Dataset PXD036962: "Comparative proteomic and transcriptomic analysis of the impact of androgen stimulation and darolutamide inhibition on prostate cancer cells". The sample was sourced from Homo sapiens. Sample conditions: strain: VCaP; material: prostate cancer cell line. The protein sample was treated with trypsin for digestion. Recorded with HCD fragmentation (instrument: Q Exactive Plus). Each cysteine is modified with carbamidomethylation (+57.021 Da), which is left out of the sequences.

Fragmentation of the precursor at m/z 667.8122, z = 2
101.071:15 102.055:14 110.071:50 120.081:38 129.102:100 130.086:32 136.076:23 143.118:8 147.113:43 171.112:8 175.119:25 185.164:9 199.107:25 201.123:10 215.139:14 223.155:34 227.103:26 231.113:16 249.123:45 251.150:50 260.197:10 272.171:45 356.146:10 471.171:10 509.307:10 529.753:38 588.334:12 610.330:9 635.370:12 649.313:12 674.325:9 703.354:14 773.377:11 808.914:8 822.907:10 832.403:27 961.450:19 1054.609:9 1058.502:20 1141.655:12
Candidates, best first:
- EFPEEDAEQLK	99%
Mass error: +4.5 ppm
Bond coverage: 7 of 10
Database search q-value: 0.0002
Source protein: Histone-lysine N-methyltransferase 2C (KMT2C, Q8NEZ4)
Position in protein: 3225-3235
Taxon: Homo sapiens
Measured neutral mass: 1333.610 Da
Order taken from the database: E1-F2, A7-Q9
Fragment matches: 101.071: imm Q, 102.055: a1, 120.081: imm F, 129.102: y1-H2O, 130.086: y1-NH3, 147.113: y1, 249.123: a2, 260.197: y2, 356.146: PEE internal, 471.171: PEED internal, 529.753: y9²⁺, 588.334: y5, 703.354: y6, 832.403: y7, 961.450: y8, 1058.502: y9